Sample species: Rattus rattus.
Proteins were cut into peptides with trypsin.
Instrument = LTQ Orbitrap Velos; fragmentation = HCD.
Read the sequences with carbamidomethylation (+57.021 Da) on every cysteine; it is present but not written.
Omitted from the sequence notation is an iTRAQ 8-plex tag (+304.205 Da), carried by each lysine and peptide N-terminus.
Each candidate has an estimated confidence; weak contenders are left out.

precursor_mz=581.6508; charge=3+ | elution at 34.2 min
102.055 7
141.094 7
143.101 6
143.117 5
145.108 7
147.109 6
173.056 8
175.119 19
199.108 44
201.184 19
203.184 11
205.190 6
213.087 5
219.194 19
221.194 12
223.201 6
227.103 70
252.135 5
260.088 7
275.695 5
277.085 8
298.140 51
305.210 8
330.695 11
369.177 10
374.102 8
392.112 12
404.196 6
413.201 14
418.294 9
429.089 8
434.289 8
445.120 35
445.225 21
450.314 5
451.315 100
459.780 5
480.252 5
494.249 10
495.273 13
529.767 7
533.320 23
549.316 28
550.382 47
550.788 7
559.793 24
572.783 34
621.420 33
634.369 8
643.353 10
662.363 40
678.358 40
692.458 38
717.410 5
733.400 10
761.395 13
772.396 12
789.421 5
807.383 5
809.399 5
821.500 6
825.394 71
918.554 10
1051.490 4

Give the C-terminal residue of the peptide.
K, lysine.

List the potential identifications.
1. IDEM[+31.9898]PEAAVK (probable)

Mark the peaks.
102.055: imm E, 275.695: y2++, 298.140: PEA internal, 305.210: tag ion, 369.177: PEAA internal, 418.294: b1, 434.289: y1-NH3, 451.315: y1, 459.780: y6++, 533.320: b2, 550.382: y2, 621.420: y3, 634.369: a3, 662.363: b3, 692.458: y4, 807.383: b4-H2O, 821.500: y5, 825.394: b4, 918.554: y6, 1051.490: b6